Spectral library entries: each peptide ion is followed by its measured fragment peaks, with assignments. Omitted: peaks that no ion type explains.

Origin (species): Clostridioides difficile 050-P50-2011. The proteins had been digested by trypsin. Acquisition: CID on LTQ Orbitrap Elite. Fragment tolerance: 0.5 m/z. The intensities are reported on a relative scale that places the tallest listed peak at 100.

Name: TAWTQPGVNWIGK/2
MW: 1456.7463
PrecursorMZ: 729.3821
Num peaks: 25
317.25 2 y3+
359.25 5 b3+
442.20 4 b4-H2O+
460.26 7 b4+
461.34 1 b4+ 13C
503.44 2 y4+
560.32 2 a5+
570.24 17 b5-H2O+
588.30 22 b5+
589.37 6 b5+ 13C
617.46 7 y5+
634.65 13 y11-H2O++
643.50 31 y11++
716.43 2 y6+
720.51 9 parent-H2O++
773.52 3 y7+
841.42 3 b8+
870.53 100 y8+
871.51 34 y8+ 13C
998.56 11 y9+
999.58 5 y9+ 13C
1099.58 11 y10+
1100.65 5 y10+ 13C
1254.66 5 b11+
1255.59 2 b11+ 13C
Chance of being right: 0.99